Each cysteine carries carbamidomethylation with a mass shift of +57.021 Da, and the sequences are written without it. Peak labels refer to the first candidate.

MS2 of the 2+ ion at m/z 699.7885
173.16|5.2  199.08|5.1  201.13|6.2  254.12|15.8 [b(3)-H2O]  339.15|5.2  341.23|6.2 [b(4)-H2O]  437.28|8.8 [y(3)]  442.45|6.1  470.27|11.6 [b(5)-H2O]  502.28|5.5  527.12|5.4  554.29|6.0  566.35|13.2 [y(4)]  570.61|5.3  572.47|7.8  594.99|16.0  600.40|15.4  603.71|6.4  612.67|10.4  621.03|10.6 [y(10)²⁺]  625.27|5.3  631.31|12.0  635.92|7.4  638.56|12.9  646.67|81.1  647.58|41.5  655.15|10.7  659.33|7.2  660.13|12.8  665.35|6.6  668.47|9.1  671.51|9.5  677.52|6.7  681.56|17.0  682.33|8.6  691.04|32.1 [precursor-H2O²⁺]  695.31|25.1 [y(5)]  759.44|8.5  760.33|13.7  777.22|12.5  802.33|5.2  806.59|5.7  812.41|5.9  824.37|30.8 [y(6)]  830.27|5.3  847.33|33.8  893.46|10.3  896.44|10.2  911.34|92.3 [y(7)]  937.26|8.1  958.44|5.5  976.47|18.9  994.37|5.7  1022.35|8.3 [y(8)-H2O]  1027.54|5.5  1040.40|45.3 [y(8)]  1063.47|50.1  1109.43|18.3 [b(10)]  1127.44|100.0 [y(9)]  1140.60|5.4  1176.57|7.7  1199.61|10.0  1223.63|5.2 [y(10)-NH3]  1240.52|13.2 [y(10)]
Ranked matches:
* ASLSESEEEM[+15.9949]RD (confident)
Mods: oxidation on M10; Precursor mass error: +0.6 ppm; Backbone bonds with an ion: 9 of 11; Order not shown by the fragments: A1-S2, R11-D12

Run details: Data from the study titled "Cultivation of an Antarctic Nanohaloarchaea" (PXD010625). Recorded for this sample: run type: fraction series; organism: Candidatus Nanohaloarchaeum antarcticus with Halorubrum lacusprofundi (enrichment co-culture); material: cells (whole cell protein extract); extract: SDS-PAGE gel slice, in-gel trypsin digest; fraction: gel slice below 52 kDa. The enzyme used for digestion was trypsin. Spectra were acquired on Orbitrap Fusion Lumos. Low-resolution MS/MS; allow 0.5 m/z on fragment masses.